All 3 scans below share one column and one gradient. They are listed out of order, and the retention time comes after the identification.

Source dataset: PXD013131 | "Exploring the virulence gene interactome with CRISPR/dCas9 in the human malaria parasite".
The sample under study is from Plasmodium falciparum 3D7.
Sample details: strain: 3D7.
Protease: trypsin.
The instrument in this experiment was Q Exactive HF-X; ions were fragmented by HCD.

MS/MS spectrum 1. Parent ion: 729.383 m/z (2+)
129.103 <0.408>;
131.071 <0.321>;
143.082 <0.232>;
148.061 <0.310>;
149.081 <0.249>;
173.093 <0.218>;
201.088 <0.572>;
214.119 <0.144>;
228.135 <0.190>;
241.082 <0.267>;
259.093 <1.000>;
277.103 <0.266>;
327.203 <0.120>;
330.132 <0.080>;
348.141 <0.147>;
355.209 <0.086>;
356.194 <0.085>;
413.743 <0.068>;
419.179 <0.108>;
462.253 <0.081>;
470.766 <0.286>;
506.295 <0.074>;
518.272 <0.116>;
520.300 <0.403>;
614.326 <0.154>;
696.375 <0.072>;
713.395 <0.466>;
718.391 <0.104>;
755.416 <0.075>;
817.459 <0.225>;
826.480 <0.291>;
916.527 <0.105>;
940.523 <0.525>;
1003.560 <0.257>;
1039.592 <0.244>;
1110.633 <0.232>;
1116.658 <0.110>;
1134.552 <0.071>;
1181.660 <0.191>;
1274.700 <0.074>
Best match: KTANQAVINVAAEE
Confidence: secure
Assignments:
internal-AA: 143.08
y1: 148.06
internal-TA: 173.09
internal-AE: 201.09
internal-NV: 214.12
internal-IN: 228.14
y2-H2O: 259.09
y2: 277.10
internal-VIN: 327.20
y3-H2O: 330.13
y3: 348.14
internal-NVAA: 356.19
b8++: 413.74
y4: 419.18
b9-NH3++: 462.25
b9++: 470.77
b10++: 520.30
b6: 614.33
b7-NH3: 696.38
b7: 713.40
b8: 826.48
b9: 940.52
b10: 1039.59
b11: 1110.63
b12: 1181.66
Retention time: 39.9 min

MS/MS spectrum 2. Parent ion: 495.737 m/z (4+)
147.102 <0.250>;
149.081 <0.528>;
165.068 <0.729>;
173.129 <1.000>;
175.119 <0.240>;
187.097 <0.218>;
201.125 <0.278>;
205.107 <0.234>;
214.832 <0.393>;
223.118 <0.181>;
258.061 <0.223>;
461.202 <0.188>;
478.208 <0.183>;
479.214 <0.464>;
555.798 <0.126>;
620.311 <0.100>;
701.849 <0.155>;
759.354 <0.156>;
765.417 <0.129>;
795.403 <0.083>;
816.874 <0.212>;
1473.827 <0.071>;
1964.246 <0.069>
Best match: SIFDDYENRFENFKR
Confidence: secure
Assignments:
a2: 173.13
y1: 175.12
b2: 201.13
y8++: 555.80
y9++: 620.31
y10++: 701.85
y11++: 759.35
y12++: 816.87
Retention time: 62.8 min

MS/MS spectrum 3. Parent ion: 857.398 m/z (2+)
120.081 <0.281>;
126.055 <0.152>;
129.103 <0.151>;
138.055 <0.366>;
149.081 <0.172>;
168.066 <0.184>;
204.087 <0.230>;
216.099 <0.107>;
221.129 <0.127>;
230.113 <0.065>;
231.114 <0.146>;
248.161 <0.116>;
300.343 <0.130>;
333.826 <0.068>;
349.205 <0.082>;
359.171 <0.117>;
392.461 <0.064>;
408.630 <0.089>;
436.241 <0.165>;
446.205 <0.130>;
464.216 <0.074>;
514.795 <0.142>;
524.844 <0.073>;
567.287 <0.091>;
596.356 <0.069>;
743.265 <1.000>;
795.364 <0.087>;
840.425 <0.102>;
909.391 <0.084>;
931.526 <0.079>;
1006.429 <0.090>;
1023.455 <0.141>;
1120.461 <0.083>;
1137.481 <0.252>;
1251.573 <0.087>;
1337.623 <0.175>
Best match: FTQSLNNNNNMSTTK
Confidence: secure
Assignments:
F immonium: 120.08
y1-H2O: 129.10
a2: 221.13
b2-H2O: 231.11
y2: 248.16
y3: 349.21
b3-H2O: 359.17
y4: 436.24
b4-H2O: 446.21
b4: 464.22
y5: 567.29
y7: 795.36
y9-NH3: 1006.43
y9: 1023.46
y10-NH3: 1120.46
y10: 1137.48
y12: 1337.62
Retention time: 31.1 min